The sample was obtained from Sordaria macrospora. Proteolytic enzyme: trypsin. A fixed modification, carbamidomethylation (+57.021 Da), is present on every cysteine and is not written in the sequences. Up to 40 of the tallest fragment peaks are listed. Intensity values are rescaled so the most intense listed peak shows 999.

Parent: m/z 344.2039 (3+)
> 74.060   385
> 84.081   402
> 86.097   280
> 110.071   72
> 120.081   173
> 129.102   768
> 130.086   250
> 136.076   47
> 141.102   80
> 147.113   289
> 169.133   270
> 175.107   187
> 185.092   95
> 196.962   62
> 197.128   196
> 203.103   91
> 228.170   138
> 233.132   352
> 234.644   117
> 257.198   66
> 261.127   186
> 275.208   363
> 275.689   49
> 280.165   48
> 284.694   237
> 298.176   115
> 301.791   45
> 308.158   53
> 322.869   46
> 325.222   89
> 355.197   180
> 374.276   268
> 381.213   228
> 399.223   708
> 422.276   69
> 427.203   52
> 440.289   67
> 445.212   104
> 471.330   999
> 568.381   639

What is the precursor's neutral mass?
That works out to 1029.590 Da: (m/z − 1.00728) × 3.

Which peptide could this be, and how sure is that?
M(ox)LTTPPVKK
Certainty: 0.99

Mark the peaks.
y4 471.330 | y1-H2O 129.102 | b4-CH4SO 399.223 | y5 568.381 | K-NH3 immonium 84.081 | y1++ 74.060 | y2 275.208 | a2 233.132 | y1 147.113 | L/I immonium 86.097 | y3 374.276 | y1-NH3 130.086 | y5++ 284.694 | b2-CH4SO 197.128 | internal TT-CO 175.107 | b2 261.127 | internal VK 228.170 | b3-CH4SO 298.176 | b4-H2O 445.212 | internal TT-H2O 185.092 | internal TT 203.103 | internal PVK 325.222 | internal PPVK 422.276 | y2-H2O 257.198 | p-CH4SO+++ 322.869

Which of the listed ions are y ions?
y1, y2, y3, y4 and y5.

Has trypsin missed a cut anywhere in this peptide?
The sequence shows 1: after K8.